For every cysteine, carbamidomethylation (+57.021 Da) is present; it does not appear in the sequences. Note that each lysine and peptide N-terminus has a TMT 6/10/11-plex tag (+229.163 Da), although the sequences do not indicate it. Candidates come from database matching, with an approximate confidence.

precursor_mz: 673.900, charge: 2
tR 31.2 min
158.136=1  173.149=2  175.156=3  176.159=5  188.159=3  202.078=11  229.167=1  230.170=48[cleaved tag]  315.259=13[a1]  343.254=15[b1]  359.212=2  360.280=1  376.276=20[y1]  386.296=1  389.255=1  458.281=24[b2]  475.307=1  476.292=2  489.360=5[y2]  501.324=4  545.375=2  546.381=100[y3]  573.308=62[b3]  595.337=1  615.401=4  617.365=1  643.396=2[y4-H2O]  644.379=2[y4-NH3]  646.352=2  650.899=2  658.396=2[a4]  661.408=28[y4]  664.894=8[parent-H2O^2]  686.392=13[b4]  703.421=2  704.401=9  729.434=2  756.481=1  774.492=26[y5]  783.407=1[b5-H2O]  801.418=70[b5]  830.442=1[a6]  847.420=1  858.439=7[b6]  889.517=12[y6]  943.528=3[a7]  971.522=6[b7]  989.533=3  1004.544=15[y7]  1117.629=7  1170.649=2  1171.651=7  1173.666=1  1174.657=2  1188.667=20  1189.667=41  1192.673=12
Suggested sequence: IDDLN[Deamidated]GLK
Confidence: 0.99
Molecular formula: C54[13C]8H105N11[15N]2O19; Calculated mass: 1345.7859 Da; Matched intensity: 75%; Bond coverage: 7 of 7; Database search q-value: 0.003; Source protein: DNA-directed RNA polymerase subunit beta' (rpoC, A0A411DI51); Neutral mass: 1345.785 Da; Order not shown by the fragments: none

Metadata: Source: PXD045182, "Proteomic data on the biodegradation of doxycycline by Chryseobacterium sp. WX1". The material is from Chryseobacterium sp. P567. A doxycycline-degrading bacterium, Chryseobacterium sp. WX1, was studied to understand the molecular basis of doxycycline degradation. Cells were grown in triplicate in degradation medium with or without doxycycline (50 mg/L) for 24 h, and proteomes were compared by TMT-labelled quantitative proteomics, with the pooled TMT sample fractionated into 14 runs. Conditions of this sample: strain: WX1; material: cells; time: 24 h; medium: doxycycline degradation medium. Enzymatic digestion was performed using trypsin. MS2 spectra: HCD, acquired on Orbitrap Exploris 480.